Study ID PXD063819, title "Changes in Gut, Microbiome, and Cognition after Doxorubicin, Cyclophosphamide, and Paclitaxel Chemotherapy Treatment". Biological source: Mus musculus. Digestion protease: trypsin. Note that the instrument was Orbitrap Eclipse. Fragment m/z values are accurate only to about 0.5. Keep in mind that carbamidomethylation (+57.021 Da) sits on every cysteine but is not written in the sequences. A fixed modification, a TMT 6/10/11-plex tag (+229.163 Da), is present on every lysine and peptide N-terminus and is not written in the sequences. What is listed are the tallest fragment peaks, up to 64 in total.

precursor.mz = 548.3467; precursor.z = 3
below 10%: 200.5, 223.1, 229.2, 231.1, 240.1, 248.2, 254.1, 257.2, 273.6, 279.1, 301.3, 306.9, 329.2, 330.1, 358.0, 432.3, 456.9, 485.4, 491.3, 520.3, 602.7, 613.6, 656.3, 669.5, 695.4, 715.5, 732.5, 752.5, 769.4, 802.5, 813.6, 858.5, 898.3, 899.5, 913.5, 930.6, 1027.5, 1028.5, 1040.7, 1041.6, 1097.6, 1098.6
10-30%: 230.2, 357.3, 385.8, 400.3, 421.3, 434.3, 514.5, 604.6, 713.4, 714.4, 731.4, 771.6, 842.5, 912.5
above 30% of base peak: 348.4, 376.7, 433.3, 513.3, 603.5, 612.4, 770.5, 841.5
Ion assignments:
mz,ion
433.3,y2
376.7,b6-H2O^2+
603.5,y4
513.3,b3
770.5,b6
612.4,b4
841.5,b7
714.4,y5-NH3
912.5,b8
357.3,b5^2+ or y5-H2O^2+
713.4,b5 or y5-H2O
434.3,y2 isotope
421.3,b7^2+
385.8,b6^2+
842.5,b7 isotope
604.6,y4 isotope
731.4,y5
400.3,b2
771.6,b6 isotope
514.5,b3 isotope
613.6,b4 isotope
752.5,b6-H2O
1097.6,b10
329.2,b1
802.5,y6
301.3,a1
1040.7,b9
485.4,a3
732.5,y5 isotope
715.5,y5-NH3 isotope
695.4,b5-H2O
273.6,y3^2+
1098.6,b10 isotope
1041.6,b9 isotope
930.6,y8
Sequence: VALVTGAAQGIGK (99%)
Monoisotopic mass: 1642.0183 Da; Share of listed intensity explained: 81%; Bond coverage: 11 of 12; Source protein: 15-hydroxyprostaglandin dehydrogenase [NAD(+)] (Hpgd, Q8VCC1); Location: 7-19; Species: Mus musculus; Measured neutral mass: 1642.018 Da